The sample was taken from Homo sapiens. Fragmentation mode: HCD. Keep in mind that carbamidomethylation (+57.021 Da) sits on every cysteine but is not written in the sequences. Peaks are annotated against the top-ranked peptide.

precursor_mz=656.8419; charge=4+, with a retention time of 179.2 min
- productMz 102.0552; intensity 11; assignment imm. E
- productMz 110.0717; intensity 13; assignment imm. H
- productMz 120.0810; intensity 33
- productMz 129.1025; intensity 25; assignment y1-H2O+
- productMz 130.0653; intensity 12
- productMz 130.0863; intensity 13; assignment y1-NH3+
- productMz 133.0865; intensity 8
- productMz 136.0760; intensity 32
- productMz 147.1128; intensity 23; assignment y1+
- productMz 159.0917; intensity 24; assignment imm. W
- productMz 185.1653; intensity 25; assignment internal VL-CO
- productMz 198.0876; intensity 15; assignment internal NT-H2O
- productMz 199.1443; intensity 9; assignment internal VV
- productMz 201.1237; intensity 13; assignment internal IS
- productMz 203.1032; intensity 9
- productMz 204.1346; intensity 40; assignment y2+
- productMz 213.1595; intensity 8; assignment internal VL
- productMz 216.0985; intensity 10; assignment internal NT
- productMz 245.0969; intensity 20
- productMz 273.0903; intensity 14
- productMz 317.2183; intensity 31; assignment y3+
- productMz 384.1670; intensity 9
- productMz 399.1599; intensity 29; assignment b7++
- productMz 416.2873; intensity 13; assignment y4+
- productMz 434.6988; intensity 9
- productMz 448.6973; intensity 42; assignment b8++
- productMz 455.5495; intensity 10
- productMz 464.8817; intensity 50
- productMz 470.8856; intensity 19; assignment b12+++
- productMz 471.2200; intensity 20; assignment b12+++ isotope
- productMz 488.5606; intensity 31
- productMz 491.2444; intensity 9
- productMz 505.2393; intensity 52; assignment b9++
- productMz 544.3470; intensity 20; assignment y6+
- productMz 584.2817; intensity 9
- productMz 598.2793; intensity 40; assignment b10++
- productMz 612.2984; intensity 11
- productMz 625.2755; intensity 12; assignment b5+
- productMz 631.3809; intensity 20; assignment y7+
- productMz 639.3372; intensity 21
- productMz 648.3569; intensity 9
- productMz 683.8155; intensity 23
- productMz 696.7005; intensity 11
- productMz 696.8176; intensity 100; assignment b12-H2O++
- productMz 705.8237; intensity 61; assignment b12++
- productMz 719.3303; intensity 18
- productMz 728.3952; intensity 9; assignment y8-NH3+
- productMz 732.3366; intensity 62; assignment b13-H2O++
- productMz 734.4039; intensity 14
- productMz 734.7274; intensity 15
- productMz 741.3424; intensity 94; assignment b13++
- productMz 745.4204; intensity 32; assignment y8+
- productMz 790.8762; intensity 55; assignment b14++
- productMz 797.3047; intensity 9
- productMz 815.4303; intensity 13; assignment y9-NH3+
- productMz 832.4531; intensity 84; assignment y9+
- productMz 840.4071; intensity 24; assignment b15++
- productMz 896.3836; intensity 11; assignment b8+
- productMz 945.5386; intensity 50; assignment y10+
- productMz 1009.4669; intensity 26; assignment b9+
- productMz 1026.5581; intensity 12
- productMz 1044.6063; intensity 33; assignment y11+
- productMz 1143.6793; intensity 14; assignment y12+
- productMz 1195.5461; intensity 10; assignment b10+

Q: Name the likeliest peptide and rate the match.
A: RDSEHGDVLWNTAVVISNSGAVLGK
Probability: 0.99
Other possibilities: none found

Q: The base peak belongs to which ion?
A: The peak at m/z 696.8176 belongs to b12-H2O++, i.e. the first 12 residues (RDSEHGDVLWNT), charge 2+ after loss of water.

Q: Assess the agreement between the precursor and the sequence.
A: By calculation the m/z is 656.8411, which means an error of +1.2 ppm.